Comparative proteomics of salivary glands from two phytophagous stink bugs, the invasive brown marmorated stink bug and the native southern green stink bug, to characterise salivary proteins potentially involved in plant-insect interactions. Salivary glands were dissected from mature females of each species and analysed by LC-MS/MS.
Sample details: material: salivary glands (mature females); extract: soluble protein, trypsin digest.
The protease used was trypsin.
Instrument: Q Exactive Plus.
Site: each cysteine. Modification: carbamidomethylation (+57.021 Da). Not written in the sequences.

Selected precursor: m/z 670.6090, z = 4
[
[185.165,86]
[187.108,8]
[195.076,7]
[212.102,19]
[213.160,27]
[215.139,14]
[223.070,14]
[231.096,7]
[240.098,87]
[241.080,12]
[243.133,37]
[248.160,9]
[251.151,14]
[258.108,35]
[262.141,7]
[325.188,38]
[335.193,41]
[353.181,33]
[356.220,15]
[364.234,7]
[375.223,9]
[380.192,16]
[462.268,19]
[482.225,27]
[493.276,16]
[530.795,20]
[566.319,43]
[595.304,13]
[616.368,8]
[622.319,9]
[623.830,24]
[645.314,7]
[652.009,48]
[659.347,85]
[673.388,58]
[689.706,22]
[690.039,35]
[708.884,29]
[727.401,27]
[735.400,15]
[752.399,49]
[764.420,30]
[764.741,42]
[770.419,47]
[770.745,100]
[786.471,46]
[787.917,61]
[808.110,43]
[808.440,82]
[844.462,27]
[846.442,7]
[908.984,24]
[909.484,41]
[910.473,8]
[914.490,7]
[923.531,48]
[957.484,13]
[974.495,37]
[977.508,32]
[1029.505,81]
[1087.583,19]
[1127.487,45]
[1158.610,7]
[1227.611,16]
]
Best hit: EQIELLHELASVADAHHLGPAISTK
P(correct): 99%
Modifications: none | Chemical formula: C118H191N33O38 | Theoretical neutral mass: 2678.4028 Da | Matched intensity: 70% | Cleavages seen: 20 of 24 | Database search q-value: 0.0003 | Order not fixed by the main ion series: E1-Q2, P20-I22, T24-K25
Ion assignments: b2-H2O = 240.098; y13^2 = 659.347; y23^3 iso1 = 808.440; y16^2 = 787.917; y7 = 673.388; y15^2 = 752.399; y19^3 = 652.009; y9 = 923.531; y22^3 = 770.419; y8 = 786.471; y11^2 = 566.319; y23^3 = 808.110; y3 = 335.193; y18^2 iso1 = 909.484; internal IE = 243.133; b8-H2O = 974.495; b2 = 258.108; y20^3 iso1 = 690.039; b3-H2O = 353.181; y19^2 = 977.508; y14^2 = 708.884; y17^2 = 844.462; y21^3 = 727.401; b4-H2O = 482.225; y18^2 = 908.984; y12^2 = 623.830; y20^3 = 689.706; y10^2 = 530.795; y9^2 = 462.268; b9-H2O = 1087.583; internal LHE = 380.192; internal ELLH = 493.276; internal IEL = 356.220; y5-H2O^2 = 251.151; internal IE-CO = 215.139; b5-H2O = 595.304; b2-NH3 = 241.080; y2 = 248.160; internal SV = 187.108; y6 = 616.368; b10-H2O = 1158.610; internal LLH = 364.234; b7-NH3 = 846.442